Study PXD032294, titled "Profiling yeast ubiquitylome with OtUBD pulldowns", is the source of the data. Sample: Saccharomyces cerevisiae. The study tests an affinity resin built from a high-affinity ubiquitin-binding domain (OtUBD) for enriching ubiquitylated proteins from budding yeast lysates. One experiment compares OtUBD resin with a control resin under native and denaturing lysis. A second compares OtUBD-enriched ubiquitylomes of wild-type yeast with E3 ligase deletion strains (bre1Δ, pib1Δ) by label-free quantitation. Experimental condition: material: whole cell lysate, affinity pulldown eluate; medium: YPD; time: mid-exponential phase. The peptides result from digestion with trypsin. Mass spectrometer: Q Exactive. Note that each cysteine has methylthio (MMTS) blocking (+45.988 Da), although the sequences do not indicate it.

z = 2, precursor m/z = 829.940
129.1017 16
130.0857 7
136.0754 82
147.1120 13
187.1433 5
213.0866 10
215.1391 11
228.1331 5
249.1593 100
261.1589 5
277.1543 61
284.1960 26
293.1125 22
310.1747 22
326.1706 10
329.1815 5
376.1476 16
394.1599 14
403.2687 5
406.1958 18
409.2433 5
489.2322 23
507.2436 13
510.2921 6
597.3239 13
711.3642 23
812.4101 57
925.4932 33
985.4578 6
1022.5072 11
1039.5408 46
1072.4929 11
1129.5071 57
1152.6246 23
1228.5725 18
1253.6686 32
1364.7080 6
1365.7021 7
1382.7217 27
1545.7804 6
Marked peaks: 147.11 [y1 +K] | 310.17 [y2 +Y] | 409.24 [y3 +V] | 510.29 [y4 +T] | 597.32 [y5 +S] | 711.36 [y6 +N] | 812.41 [y7 +T] | 925.49 [y8 +L] | 1039.54 [y9 +N] | 1152.62 [y10 +L] | 1253.67 [y11 +T] | 1382.72 [y12 +E] | 1545.78 [y13 +Y] | 277.15 [b2 +IY] | 406.20 [b3 +E] | 507.24 [b4 +T] | 129.10 [y1-H2O] | 130.09 [y1-NH3] | 1022.51 [y9-NH3] | 1364.71 [y12-H2O] | 489.23 [b4-H2O] | 249.16 [a2] | 187.14 [int(TL-CO)] | 215.14 [int(TL)] | 228.13 [int(LN)] | 293.11 [int(YE)] | 329.18 [int(TLN)] | 376.15 [int(YET-H2O)] | 394.16 [int(YET)] | 136.08 [imm. Y] | 1365.70 [y12-H2O 13C]
Possible peptides:
1. IYETLNLTNSTVYK (90%)
Modifications: none
Explained intensity: 83%
Source protein: NAD-specific glutamate dehydrogenase (GDH2, P33327)
Organism: Saccharomyces cerevisiae
Neutral mass: 1657.865 Da
Order not fixed by the main ion series: none